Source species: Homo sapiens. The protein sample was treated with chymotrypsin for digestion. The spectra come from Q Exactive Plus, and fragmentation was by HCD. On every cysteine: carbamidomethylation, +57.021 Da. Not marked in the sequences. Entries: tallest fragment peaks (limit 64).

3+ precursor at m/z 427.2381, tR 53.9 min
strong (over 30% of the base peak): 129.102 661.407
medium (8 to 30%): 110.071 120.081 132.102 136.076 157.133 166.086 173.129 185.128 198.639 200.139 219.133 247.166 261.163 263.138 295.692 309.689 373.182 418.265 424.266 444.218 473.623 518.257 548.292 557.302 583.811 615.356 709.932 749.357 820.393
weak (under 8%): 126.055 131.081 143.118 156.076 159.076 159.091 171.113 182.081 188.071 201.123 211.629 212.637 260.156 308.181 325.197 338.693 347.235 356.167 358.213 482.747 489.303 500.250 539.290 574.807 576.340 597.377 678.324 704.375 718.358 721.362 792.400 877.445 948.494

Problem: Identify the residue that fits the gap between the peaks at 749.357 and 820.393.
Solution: For a gap of 71.036, the match is alanine (A), with residue mass 71.037.

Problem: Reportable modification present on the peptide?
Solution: Yes, the peptide bears deamidation on N4.

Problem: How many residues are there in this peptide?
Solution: The peptide is 12 residues long.

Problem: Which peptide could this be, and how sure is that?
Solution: ATRN(deam)FSAAKSLL
Probability correct: 95%

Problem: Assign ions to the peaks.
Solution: 120.081 (F immonium); 132.102 (y1); 444.218 (b4); 518.257 (b10^2); 574.807 (b11^2); 678.324 (b6); 721.362 (a7); 749.357 (b7); 792.400 (a8); 820.393 (b8); 948.494 (b9)